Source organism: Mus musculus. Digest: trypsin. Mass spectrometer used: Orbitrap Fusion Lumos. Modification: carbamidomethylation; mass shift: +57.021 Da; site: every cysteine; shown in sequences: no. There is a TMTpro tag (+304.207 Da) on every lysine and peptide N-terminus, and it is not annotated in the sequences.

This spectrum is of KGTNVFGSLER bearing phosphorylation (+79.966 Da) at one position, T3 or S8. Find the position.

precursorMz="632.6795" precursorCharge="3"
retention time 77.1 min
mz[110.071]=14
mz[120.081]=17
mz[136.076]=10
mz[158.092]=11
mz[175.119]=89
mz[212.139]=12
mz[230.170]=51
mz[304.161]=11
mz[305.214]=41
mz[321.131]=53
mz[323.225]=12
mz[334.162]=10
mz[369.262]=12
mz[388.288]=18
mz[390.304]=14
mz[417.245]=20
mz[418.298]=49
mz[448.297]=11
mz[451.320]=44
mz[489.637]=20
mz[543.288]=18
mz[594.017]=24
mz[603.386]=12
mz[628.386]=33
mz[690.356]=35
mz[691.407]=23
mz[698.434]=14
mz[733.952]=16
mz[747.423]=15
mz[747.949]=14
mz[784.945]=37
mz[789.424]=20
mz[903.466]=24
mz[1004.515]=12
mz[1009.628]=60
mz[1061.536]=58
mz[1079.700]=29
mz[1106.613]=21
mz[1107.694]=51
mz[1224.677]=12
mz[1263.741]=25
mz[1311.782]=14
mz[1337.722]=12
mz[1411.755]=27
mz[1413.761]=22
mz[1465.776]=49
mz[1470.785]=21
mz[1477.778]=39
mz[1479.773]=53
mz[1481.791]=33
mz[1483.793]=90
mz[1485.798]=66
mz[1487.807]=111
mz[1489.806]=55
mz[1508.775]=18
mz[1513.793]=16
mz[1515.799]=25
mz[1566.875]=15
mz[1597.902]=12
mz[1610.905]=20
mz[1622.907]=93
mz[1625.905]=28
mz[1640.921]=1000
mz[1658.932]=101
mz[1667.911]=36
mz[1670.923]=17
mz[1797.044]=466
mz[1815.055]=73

The position is S8, as in KGTNVFGS(ph)LER. Checked against b3^2+ at 448.297, b6^2+ at 628.386 and b4 at 1009.628: S8 fits, no fit for T3.

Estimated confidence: 99%
What each peak is:
- 120.081: imm F
- 158.092: y1-NH3
- 175.119: y1
- 304.161: y2
- 305.214: tag ion
- 369.262: b1^2+
- 417.245: y3
- 448.297: b3^2+
- 543.288: y5-H3PO4
- 628.386: b6^2+
- 690.356: y6-H3PO4
- 691.407: b8-H3PO4^2+
- 747.949: b9-H3PO4^2+
- 789.424: y7-H3PO4
- 903.466: y8-H3PO4
- 1004.515: y9-H3PO4
- 1009.628: b4
- 1061.536: y10-H3PO4
- 1479.773: b8